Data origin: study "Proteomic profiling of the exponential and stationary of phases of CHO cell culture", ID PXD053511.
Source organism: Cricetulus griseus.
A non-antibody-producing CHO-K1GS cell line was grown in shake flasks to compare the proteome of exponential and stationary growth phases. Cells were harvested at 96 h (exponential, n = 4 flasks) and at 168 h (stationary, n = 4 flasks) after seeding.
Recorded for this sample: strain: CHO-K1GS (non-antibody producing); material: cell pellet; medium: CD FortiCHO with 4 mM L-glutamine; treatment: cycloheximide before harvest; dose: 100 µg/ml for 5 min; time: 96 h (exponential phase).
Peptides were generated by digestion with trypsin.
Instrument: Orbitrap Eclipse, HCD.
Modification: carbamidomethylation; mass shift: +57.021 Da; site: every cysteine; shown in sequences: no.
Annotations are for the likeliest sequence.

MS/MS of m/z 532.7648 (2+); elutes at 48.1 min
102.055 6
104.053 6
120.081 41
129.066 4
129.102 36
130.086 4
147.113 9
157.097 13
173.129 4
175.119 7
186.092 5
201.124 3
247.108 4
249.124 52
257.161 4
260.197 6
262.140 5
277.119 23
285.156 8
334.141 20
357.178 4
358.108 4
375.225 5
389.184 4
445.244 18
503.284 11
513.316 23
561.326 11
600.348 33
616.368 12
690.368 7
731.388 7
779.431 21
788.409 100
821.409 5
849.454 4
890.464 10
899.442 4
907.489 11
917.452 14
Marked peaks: immonium E (102.055), immonium M (104.053), immonium F (120.081), y1+ (175.119), a2+ (249.124), y4++ (257.161), b2+ (277.119), b3+ (334.141), y4+ (513.316), y5+ (600.348), y6+ (731.388), y7+ (788.409), y8-H2O+ (899.442), y8+ (917.452)
Best candidate: FEGMSPLQR
Match confidence: 0.99
Theoretical neutral mass: 1063.5121 Da
Intensity explained: 60%
Backbone bonds with an ion: 6 of 8
Residues the ladder does not order: P6-Q8
Probably co-isolated: GVQYLNEIK/2 at m/z 532.29, with y1+ (147.113), b2+ (157.097), y2+ (260.197), b3+ (285.156), y4+ (503.284), y5+ (616.368), y6+ (779.431), y7+ (907.489)